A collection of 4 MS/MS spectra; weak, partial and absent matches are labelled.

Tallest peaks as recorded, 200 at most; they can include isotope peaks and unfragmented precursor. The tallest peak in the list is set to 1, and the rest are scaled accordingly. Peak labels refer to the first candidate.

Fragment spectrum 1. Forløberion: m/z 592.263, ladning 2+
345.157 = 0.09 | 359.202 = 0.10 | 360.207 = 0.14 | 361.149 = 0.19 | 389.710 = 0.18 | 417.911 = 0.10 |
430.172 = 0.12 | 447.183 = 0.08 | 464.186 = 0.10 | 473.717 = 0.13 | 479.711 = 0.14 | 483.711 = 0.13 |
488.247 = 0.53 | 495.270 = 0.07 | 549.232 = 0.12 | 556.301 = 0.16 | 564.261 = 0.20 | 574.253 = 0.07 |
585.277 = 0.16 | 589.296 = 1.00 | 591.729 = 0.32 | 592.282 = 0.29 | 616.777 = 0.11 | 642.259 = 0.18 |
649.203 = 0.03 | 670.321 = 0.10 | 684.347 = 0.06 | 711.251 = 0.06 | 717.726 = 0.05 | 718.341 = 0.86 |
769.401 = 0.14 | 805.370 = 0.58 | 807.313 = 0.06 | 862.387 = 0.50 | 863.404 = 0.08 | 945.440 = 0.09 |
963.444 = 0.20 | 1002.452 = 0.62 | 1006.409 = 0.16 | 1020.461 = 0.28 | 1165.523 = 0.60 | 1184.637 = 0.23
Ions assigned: 359.202 y3 | 488.247 y4 | 589.296 y5 | 718.341 y6 | 805.370 y7 | 862.387 y8 | 963.444 y9 | 1020.461 y10 | 945.440 y9-H2O | 473.717 y9-NH3++ | 1002.452 y10-H2O | 361.149 b4-H2O | 807.313 b8-H2O
Proposed peptides:
#1 YGTGSETESPR [very strong]
Theoretical neutral mass: 1182.5153 Da | Matched intensity: 54% | Backbone bonds with an ion: 8 of 10 | Source protein: Fibrinogen alpha chain (FGA, P02671) | Location: 277-287 | Protein's organism: Homo sapiens | Measured neutral mass: 1182.511 Da | Order taken from the database: S9-R11

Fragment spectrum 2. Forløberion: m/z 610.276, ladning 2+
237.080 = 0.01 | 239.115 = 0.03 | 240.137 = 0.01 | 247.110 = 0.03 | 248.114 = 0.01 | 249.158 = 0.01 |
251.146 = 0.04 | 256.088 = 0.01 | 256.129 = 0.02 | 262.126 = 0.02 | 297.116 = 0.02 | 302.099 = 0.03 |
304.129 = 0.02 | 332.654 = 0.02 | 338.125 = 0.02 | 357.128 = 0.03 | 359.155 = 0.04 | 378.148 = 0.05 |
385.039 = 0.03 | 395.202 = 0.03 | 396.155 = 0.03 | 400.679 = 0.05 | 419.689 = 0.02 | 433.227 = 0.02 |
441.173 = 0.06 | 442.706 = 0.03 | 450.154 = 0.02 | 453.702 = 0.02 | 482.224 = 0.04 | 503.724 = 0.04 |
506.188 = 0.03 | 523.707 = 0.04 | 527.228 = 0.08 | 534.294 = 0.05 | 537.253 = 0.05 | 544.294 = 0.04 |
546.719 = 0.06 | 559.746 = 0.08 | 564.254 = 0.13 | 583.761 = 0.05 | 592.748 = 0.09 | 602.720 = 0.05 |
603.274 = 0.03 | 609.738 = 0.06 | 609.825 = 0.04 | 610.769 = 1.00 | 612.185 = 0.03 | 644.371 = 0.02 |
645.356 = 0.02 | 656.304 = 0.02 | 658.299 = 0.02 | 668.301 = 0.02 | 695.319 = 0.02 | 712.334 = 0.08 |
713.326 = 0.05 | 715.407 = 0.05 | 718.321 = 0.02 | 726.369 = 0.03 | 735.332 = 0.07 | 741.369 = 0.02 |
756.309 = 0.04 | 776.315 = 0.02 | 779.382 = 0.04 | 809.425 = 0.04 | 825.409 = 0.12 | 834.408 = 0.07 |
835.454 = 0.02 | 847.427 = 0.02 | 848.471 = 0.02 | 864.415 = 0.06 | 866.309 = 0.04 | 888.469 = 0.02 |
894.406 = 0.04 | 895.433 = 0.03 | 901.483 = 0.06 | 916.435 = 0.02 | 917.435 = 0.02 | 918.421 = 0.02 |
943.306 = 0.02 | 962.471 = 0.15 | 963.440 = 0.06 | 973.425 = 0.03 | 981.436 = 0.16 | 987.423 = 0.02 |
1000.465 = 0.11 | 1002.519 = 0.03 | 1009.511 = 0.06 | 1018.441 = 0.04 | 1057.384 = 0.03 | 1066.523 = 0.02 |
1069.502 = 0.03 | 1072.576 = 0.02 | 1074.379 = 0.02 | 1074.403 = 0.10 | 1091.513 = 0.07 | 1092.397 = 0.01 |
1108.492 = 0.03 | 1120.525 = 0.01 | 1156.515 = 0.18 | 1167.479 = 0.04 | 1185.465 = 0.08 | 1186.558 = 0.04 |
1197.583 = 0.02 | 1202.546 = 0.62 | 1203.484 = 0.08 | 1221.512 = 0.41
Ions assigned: 247.110 y2 | 304.129 y3 | 564.254 y5 | 779.382 y7 | 894.406 y8 | 981.436 y9 | 559.746 y10++ | 239.115 b2 | 441.173 b4 | 656.304 b6 | 916.435 b8 | 973.425 b9 | 963.440 y9-H2O | 482.224 y9-H2O++ | 735.332 b7-H2O | 527.228 b10-NH3++ | 248.114 y2 iso1
Proposed peptides:
#1 THSDSKPYGPM [very strong]
Theoretical neutral mass: 1218.5339 Da | Matched intensity: 15% | Backbone bonds with an ion: 7 of 10 | Source protein: Neutral alpha-glucosidase AB (GANAB, Q14697) | Location: 232-242 | Protein's organism: Homo sapiens | Measured neutral mass: 1218.537 Da | Order taken from the database: S5-K6, P7-Y8, P10-M11

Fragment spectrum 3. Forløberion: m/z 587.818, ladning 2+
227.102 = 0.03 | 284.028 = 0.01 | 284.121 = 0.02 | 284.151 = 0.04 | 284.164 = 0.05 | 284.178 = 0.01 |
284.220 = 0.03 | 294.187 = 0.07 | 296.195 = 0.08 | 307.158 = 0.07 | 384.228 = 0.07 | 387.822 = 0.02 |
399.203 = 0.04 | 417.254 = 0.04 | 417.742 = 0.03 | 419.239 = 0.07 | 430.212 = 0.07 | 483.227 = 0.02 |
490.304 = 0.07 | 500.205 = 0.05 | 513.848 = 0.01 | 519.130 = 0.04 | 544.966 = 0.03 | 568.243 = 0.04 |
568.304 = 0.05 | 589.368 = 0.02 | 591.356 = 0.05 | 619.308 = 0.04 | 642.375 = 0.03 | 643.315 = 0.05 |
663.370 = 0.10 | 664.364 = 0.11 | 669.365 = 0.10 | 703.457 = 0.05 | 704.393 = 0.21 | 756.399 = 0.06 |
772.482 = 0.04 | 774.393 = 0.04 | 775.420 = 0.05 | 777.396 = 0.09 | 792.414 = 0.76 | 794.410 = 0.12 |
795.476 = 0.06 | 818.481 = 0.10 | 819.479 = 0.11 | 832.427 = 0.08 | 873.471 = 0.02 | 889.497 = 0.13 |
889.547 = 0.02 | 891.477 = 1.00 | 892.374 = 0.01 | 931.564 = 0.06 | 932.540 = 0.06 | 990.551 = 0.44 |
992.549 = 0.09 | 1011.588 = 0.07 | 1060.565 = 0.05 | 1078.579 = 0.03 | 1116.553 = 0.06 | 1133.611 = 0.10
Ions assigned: 663.370 y5 | 792.414 y6 | 891.477 y7 | 990.551 y8 | 284.164 b3 | 643.315 b6 | 756.399 b7 | 873.471 y7-H2O
Proposed peptides:
#1 (+26)-SAVVEMLIMR [moderate]
Measured neutral mass: 1173.621 Da

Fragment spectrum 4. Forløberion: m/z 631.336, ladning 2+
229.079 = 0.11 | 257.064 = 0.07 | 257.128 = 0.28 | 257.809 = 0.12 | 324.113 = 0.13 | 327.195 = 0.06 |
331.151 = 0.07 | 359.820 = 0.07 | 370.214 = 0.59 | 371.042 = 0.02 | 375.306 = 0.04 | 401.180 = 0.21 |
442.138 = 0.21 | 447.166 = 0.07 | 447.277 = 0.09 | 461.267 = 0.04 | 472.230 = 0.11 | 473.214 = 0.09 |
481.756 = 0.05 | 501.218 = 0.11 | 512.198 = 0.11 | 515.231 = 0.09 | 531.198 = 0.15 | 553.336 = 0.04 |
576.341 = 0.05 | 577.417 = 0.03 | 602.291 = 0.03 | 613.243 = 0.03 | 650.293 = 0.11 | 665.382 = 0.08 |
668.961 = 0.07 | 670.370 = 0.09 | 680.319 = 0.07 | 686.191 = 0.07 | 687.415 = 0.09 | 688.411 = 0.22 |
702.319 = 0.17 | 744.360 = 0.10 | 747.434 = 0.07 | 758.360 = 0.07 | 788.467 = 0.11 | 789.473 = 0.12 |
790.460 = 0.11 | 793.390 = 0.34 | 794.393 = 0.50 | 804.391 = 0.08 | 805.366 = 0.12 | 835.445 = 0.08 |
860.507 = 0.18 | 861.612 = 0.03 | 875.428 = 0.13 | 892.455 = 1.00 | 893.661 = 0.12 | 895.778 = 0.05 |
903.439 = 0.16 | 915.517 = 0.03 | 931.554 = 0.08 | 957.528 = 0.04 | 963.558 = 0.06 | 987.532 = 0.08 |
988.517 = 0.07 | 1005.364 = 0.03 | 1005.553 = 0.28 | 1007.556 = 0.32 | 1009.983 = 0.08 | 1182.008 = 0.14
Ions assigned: 461.267 y4 | 793.390 y7 | 892.455 y8 | 1005.553 y9 | 257.128 b2 | 370.214 b3 | 670.370 b6 | 875.428 y8-NH3 | 987.532 y9-H2O | 988.517 y9-NH3 | 447.166 internal NSMN
Proposed peptides:
#1 (+26)-VMLVNSMNTVK [strong]
Theoretical neutral mass: 1260.6570 Da | Matched intensity: 34% | Backbone bonds with an ion: 5 of 10 | Source protein: Vinculin (VCL, P18206) | Location: 189-199 | Protein's organism: Homo sapiens | Measured neutral mass: 1260.657 Da | Order taken from the database: V1-M2, N5-S6, N8-K11

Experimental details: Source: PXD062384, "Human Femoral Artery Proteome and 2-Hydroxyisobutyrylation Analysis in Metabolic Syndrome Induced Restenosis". Organism(s): Homo sapiens. Tissue ground in liquid nitrogen, lysed in Triton X-100 buffer with protease inhibitors, acetone precipitated, trypsin digested, reduced and alkylated, desalted on Strata X SPE; Khib peptide enrichment for the modification analysis; timsTOF Pro LC-MS/MS. Digestion enzyme: trypsin. What were the spectra measured on? timsTOF Pro. Note that fragments of known charge are reported as if singly charged.